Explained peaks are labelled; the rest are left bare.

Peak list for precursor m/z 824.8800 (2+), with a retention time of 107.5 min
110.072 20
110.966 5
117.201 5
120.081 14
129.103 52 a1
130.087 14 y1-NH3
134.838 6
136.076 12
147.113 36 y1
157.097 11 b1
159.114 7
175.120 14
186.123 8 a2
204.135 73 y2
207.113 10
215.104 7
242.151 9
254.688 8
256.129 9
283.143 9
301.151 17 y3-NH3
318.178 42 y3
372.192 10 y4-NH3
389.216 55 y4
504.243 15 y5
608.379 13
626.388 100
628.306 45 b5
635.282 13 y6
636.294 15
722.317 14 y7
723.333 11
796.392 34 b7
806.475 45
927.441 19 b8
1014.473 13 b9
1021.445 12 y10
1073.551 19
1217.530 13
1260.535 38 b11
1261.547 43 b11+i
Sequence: [+43.0058]-LGREEPAMSMDANGK [confident]
Molecular formula: C65H109N21O25S2
Monoisotopic mass: 1647.7345 Da
Intensity explained: 62%
Bond coverage: 10 of 14
Source protein: Coatomer subunit beta' (COPB2, P35606)
Protein positions: 299-313
Protein's organism: Homo sapiens
Neutral mass: 1647.745 Da

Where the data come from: The sample originates from Homo sapiens. The sample: strain: HEK293T; material: cells; method: Q Exactive, data-dependent MS/MS. The protease here was trypsin. Note that fragmentation was by HCD.